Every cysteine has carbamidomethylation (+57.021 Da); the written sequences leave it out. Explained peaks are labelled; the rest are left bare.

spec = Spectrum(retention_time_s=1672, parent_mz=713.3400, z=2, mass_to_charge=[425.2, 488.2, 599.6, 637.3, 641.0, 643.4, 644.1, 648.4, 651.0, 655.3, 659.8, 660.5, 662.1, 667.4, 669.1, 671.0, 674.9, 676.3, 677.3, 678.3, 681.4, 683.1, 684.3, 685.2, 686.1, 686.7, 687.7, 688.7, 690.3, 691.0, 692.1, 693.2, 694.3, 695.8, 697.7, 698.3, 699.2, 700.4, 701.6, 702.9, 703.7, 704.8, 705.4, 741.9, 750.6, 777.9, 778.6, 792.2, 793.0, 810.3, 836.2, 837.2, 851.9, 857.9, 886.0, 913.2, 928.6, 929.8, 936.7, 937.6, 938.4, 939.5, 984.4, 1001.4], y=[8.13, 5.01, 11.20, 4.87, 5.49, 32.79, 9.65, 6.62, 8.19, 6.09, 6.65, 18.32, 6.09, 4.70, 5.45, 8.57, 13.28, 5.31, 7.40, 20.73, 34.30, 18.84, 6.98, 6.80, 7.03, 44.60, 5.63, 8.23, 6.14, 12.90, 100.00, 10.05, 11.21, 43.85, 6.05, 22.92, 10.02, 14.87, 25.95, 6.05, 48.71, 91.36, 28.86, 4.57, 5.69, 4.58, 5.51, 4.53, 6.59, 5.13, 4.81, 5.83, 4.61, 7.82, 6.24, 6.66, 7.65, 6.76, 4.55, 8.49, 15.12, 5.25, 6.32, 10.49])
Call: no reliable match
Observed mass: 1424.665 Da

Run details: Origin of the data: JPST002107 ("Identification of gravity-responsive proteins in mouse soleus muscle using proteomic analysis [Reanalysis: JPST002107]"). Sample organism: Mus musculus. Recorded for this sample: strain: C57BL/6J; material: soleus muscle; treatment: hindlimb unloading. Enzymatic digestion was performed using trypsin. MS/MS acquired on LTQ Orbitrap Elite. MS2 resolution: low (0.5 m/z tolerance).